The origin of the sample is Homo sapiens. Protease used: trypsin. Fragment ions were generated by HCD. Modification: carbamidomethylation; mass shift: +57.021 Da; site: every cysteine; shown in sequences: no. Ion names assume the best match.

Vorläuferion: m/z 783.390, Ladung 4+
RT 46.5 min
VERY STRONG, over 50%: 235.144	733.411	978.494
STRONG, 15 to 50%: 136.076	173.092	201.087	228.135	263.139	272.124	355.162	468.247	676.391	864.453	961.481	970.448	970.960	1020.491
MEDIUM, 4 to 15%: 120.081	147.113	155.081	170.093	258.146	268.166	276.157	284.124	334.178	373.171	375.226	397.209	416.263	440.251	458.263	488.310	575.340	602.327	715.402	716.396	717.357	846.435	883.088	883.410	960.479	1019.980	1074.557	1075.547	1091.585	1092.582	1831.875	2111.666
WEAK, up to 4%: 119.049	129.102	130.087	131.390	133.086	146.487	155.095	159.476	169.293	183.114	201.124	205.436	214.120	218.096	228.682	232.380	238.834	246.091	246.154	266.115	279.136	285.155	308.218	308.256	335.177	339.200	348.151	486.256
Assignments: 147.113 = y1+; 276.157 = y2+; 375.226 = y3+; 488.310 = y4+; 575.340 = y5+; 676.391 = y6+; 733.411 = y7+; 864.453 = y8+; 978.494 = y9+; 1091.585 = y10+; 263.139 = b2+; 334.178 = b3+; 970.448 = b18++; 1019.980 = b19++; 129.102 = y1-H2O+; 130.087 = y1-NH3+; 258.146 = y2-H2O+; 715.402 = y7-H2O+; 716.396 = y7-NH3+; 846.435 = y8-H2O+; 960.479 = y9-H2O+; 961.481 = y9-NH3+; 1074.557 = y10-NH3+; 235.144 = a2+; 155.081 = internal AT-H2O; 173.092 = internal AT; 183.114 = internal SI-H2O; 201.087 = internal EA; 201.124 = internal SI; 214.120 = internal VN; 218.096 = internal NM-CO; 228.135 = internal NL; 246.091 = internal NM; 285.155 = internal AVN; 136.076 = imm(Y); 1092.582 = y10+ iso1
Suggested sequence: YVAVNLATSHPHYDEAGNVLNMGTSIVEK picked at isotope +1, probable, 90%
Calculated mass: 3128.5237 Da
Protein's organism: Homo sapiens